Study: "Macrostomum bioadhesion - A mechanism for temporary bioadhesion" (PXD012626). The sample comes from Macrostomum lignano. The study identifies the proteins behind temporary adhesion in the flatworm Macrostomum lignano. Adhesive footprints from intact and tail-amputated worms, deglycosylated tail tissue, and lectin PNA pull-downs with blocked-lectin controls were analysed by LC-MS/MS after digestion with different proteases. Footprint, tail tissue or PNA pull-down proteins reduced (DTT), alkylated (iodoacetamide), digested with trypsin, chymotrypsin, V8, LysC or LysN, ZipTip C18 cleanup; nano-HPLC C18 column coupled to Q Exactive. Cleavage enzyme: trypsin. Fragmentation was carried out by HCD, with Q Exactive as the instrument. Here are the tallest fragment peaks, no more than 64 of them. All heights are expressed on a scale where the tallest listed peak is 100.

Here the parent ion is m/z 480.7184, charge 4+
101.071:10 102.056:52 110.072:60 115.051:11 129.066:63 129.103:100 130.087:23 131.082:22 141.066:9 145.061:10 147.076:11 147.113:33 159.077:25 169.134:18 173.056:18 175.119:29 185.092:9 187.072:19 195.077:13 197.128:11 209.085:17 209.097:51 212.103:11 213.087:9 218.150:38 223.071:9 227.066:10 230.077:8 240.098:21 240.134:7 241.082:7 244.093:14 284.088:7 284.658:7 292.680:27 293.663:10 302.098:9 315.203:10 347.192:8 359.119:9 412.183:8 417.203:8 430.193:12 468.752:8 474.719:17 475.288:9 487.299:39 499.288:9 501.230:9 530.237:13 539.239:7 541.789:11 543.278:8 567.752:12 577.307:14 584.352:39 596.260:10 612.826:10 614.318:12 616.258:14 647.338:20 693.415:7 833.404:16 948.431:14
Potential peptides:
  LKEDGADGGEDGEGDKEAK (0.99)
Modified residues: none
Chemical formula: C76H122N22O36
Calculated mass: 1918.8392 Da
Error: +2.7 ppm
Matched intensity: 39%
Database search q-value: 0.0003
Residues the ladder does not order: L1-G5, G12-E13, G14-D15
Annotation: [(102.056, "imm E"), (129.103, "y1-H2O"), (130.087, "y1-NH3"), (147.113, "y1"), (218.150, "y2"), (230.077, "internal DGG"), (244.093, "internal DGA"), (284.088, "internal EDG-H2O"), (302.098, "internal EDG"), (347.192, "y3"), (359.119, "internal DGAD"), (417.203, "y8(2+)"), (430.193, "internal KEDG"), (474.719, "y9(2+)"), (475.288, "y4"), (530.237, "y10-H2O(2+)"), (539.239, "y10(2+)"), (543.278, "b5"), (567.752, "y11(2+)"), (596.260, "y12(2+)"), (614.318, "b6"), (647.338, "y6"), (833.404, "y8"), (948.431, "y9")]